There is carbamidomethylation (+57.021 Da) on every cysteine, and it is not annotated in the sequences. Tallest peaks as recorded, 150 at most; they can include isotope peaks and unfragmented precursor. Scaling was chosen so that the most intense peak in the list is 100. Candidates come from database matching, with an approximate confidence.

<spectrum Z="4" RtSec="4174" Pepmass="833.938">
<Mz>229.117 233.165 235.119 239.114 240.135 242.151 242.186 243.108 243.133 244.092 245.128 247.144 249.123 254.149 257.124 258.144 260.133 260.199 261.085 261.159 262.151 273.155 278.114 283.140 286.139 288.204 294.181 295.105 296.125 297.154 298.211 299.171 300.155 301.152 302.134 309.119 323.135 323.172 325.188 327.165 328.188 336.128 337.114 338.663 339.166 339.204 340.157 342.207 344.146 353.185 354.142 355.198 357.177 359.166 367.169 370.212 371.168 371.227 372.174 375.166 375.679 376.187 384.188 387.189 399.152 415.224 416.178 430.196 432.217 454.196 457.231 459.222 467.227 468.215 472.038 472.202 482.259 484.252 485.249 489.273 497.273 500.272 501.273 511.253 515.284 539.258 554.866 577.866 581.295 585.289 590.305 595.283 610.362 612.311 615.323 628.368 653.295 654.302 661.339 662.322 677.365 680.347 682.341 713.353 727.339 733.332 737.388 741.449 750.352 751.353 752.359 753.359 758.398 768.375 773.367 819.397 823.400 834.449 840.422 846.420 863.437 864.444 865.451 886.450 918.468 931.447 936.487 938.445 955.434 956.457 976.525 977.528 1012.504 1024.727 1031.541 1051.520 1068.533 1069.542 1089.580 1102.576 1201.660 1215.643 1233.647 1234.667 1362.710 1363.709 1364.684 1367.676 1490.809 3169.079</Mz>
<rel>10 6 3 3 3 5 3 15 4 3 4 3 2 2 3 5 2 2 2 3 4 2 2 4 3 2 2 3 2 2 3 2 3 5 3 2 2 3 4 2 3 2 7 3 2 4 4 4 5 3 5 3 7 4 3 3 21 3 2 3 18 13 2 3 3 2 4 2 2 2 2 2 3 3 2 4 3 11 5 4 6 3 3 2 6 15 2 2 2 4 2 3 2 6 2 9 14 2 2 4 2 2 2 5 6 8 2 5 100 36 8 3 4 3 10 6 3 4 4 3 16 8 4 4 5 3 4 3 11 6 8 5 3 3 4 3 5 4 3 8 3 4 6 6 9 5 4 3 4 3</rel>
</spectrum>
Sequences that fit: {"NQQLQDLDIFVNSVDIKEGSLLLPNYNSR": "moderate, 75%", "NQQLQDLDLFVNSVDLKEGSLLLPNYNSR": "very weak, 15%"}
Fragment ions (first sequence):
- y6, 750.352
- y6 13C, 751.353
- b3, 371.168
- y6++, 375.679
- y7, 863.437
- b2, 243.108
- y4, 539.258
- y5, 653.295
- int DIF, 376.187
- b8, 955.434
- b4, 484.252
- int DL, 229.117
- y12, 1362.710
- y6 13C2, 752.359
- y7 13C, 864.444
- y8, 976.525
- y6-NH3, 733.332
- int LQD, 357.177
- b6, 727.339
- y11, 1233.647
- b5, 612.311
- int IF-CO, 233.165
- y12 13C, 1363.709
- int VNS, 301.152
- b9, 1068.533
- b3-NH3, 354.142
- int DLD, 344.146
- int QL, 242.151
- int KE, 258.144
- y8 13C, 977.528
- y13, 1490.809
- y2, 262.151
- int NSVD, 416.178
- y11-H2O, 1215.643
- y2-NH3, 245.128
- b7, 840.422
- int VNS-H2O, 283.140
- int LPN, 325.188
- y7 13C2, 865.451
- b9 13C, 1069.542
- y3-NH3, 359.166
- int QDLD, 472.202
- int LDIF, 489.273
- y6-NH3++, 367.169
- int PNY, 375.166
- int SVD, 302.134
- int IKE, 371.227
- y7-NH3, 846.420
- int IF, 261.159
- int KE-H2O, 240.135
- y6 13C3, 753.359
- int QQL, 370.212
- int QQ, 257.124
- int VDI, 328.188
- int FV, 247.144
- b7-NH3, 823.400
- int EGSL, 387.189
- int IK, 242.186
- b5-NH3, 595.283
- b4-NH3, 467.227
- b9-NH3, 1051.520
- int QD, 244.092
- y5 13C, 654.302
- b3 13C, 372.174
- int NY, 278.114
- int DLDI, 457.231
- y13-NH3++, 737.388
- y7++, 432.217

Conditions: Digestion protease: trypsin. How were the ions fragmented? By HCD.